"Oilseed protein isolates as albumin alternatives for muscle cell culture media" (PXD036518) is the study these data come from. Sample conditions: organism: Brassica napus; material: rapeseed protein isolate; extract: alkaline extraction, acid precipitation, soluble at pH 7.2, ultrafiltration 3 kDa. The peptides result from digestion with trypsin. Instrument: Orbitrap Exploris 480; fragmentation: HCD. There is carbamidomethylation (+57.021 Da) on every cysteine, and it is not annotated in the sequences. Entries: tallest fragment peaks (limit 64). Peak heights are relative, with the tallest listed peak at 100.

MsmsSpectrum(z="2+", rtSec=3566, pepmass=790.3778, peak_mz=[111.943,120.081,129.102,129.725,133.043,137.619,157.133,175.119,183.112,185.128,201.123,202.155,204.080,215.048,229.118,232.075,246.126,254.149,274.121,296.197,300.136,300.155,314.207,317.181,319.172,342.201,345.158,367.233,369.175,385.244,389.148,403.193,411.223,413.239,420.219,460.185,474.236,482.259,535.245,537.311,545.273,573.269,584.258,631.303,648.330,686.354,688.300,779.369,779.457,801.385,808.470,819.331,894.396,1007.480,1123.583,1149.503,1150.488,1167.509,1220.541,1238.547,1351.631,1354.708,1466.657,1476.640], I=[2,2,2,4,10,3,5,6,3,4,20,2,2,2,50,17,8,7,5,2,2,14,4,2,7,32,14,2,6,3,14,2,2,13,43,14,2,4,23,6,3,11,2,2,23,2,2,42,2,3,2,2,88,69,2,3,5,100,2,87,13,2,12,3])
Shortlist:
  IDIACLDMLDTGSR	0.99
Modifications: only the fixed ones
Calculated monoisotopic mass: 1578.7382 Da
Explained intensity: 92%
Precursor neutral mass: 1578.741 Da
Peaks accounted for: 133.043 imm. C(cam), 157.133 int IA-CO, 175.119 y1, 185.128 int IA, 201.123 a2, 204.080 int AC-CO, 229.118 b2, 232.075 int AC, 246.126 int CL-CO, 274.121 int CL, 300.155 int DIA, 314.207 a3, 319.172 y3, 342.201 b3, 345.158 int IAC, 385.244 a4, 389.148 int CLD, 403.193 y4-NH3, 413.239 b4, 420.219 y4, 460.185 int DIAC, 535.245 y5, 545.273 a5, 573.269 b5, 584.258 y10++, 631.303 y6-NH3, 648.330 y6, 686.354 b6, 779.369 y7, 801.385 b7, 894.396 y8, 1007.480 y9, 1149.503 y10-H2O, 1150.488 y10-NH3, 1167.509 y10, 1220.541 y11-H2O, 1238.547 y11, 1351.631 y12, 1466.657 y13